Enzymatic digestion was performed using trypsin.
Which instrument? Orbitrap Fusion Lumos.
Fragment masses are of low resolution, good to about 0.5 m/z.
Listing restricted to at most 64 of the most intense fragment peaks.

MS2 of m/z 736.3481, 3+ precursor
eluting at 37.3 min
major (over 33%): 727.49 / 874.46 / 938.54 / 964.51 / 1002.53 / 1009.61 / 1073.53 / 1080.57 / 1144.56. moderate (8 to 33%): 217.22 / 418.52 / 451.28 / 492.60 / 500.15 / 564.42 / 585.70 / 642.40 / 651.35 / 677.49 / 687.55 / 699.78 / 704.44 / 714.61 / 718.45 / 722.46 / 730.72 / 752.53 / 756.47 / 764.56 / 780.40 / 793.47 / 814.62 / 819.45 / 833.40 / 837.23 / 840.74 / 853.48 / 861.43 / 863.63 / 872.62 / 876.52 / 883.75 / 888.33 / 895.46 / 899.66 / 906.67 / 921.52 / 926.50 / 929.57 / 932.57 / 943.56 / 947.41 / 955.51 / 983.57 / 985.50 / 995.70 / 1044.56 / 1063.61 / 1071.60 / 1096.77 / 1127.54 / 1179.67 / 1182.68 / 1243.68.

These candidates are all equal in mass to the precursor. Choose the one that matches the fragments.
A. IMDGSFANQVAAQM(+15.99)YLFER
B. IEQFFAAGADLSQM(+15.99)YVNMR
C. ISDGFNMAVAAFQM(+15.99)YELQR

Answer: A
Count the b and y ions that match: 13 for A, 1 for B and 2 for C.

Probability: 99%
Ions assigned: {"217.22": "a2", "451.28": "y3", "564.42": "y4", "651.35": "b6", "704.44": "b7-H2O", "722.46": "b7", "727.49": "y5", "730.72": "parent-H2O+++", "874.46": "y6", "943.56": "b17-H2O++", "964.51": "b9", "985.50": "y7-NH3", "1002.53": "y7", "1063.61": "b10", "1073.53": "y8", "1127.54": "y9-NH3", "1144.56": "y9", "1243.68": "y10"}